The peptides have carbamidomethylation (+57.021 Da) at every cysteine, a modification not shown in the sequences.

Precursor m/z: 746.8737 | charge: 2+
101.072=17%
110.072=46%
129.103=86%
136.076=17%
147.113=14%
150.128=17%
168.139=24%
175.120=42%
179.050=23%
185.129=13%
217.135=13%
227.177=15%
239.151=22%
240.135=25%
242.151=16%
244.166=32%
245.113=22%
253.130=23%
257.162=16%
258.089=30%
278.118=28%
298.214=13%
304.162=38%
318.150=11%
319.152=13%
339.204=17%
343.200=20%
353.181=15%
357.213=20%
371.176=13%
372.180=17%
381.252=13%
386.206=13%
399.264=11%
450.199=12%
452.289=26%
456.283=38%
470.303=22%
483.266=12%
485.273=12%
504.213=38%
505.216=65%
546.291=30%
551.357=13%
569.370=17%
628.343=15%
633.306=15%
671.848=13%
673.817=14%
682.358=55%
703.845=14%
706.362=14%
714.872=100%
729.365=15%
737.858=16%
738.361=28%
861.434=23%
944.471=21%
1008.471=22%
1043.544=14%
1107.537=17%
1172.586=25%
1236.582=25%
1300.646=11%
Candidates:
#1 KQEVM[+15.9949]ISDLEER, confident, 99%
Mods: oxidation on M5
Formula: C61H105N17O24S
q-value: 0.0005
Protein: Myosin-10 (MYH10, P35580)
Neutral mass: 1491.733 Da
Termini: one end was not made by the enzyme
Order taken from the database: K1-Q2, I6-D8, L9-E10
Interpreted peaks: {"101.072": "imm(Q)", "175.120": "y1", "239.151": "b2-H2O", "240.135": "b2-NH3", "257.162": "b2", "304.162": "y2", "372.180": "internal LEE", "386.206": "b3", "485.273": "b4", "504.213": "internal QEVM[+15.9949]", "546.291": "y4", "673.817": "y11-H2O²⁺", "714.872": "p-CH4SO²⁺", "738.361": "p-NH3²⁺", "861.434": "y7", "944.471": "y8-CH4SO", "1008.471": "y8", "1043.544": "y9-CH4SO", "1107.537": "y9", "1172.586": "y10-CH4SO", "1236.582": "y10", "1300.646": "y11-CH4SO"}

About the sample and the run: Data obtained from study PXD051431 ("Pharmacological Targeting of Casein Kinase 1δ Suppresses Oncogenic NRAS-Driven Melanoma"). Biological source: Homo sapiens. Digestion was done with trypsin. Fragmentation was carried out by HCD, with Q Exactive as the instrument.